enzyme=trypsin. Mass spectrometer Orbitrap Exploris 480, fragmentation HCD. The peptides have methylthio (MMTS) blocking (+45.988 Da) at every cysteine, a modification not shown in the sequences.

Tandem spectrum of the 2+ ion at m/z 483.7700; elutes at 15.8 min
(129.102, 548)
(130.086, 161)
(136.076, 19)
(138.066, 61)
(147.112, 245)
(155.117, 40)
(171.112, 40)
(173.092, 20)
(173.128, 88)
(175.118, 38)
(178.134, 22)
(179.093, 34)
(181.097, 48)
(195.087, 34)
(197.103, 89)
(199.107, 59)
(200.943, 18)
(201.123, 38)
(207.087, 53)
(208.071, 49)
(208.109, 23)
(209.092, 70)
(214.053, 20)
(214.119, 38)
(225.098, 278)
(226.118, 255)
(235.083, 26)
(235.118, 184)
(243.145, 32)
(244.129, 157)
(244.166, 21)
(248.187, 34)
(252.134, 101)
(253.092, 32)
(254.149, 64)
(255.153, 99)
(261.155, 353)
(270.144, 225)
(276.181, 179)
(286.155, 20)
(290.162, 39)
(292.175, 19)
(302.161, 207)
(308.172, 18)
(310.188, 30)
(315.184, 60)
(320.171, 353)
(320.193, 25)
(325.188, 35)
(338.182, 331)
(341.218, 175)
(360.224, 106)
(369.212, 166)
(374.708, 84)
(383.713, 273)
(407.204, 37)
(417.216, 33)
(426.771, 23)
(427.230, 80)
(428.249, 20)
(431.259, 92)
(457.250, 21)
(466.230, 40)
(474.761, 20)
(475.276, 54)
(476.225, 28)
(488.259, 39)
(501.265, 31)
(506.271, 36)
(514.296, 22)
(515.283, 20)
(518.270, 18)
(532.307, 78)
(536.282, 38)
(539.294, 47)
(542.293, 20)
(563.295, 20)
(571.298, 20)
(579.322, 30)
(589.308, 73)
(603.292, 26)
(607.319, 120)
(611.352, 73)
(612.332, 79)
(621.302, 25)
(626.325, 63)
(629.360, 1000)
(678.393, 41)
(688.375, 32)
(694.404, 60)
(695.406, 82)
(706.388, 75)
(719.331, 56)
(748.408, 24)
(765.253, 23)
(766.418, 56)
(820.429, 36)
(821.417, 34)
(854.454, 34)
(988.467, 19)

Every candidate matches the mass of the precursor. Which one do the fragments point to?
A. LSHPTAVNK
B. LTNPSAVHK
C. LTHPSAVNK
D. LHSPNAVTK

Choose A, LSHPTAVNK. b and y ion matches: 16 for A, 3 for B, 10 for C and 7 for D.

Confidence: very high
Matched peaks:
| m/z | ion |
|---|---|
| 629.36 | y6 |
| 129.10 | y1-18 |
| 261.16 | y2 |
| 320.17 | b3-18 |
| 338.18 | b3 |
| 225.10 | internal-SH |
| 383.71 | y7^2 |
| 147.11 | y1 |
| 270.14 | internal-PTA |
| 235.12 | internal-HP |
| 369.21 | internal-PTAV |
| 130.09 | y1-17 |
| 244.13 | y2-17 |
| 607.32 | b6 |
| 360.22 | y3 |
| 252.13 | internal-PTA-18 |
| 431.26 | y4 |
| 197.10 | internal-SH-28 |
| 173.13 | a2 |
| 374.71 | y7-18^2 |
| 427.23 | y8^2 |
| 612.33 | y6-17 |
| 532.31 | y5 |
| 706.39 | b7 |
| 611.35 | y6-18 |
| 589.31 | b6-18 |
| 315.18 | y6^2 |
| 199.11 | internal-PT |
| 766.42 | y7 |
| 207.09 | internal-SH-18 |
| 181.10 | internal-PT-18 |
| 678.39 | a7 |
| 171.11 | internal-AV |
| 214.12 | internal-VN |
| 201.12 | b2 |
| 536.28 | b5 |
| 407.20 | internal-HPTA |
| 820.43 | b8 |
| 243.15 | y2-18 |
| 688.38 | b7-18 |
| 310.19 | a3 |
| 579.32 | a6 |
| 748.41 | y7-18 |
| 514.30 | y5-18 |
| 515.28 | y5-17 |
| 173.09 | internal-TA |
| 474.76 | prec-18^2 |
| 518.27 | b5-18 |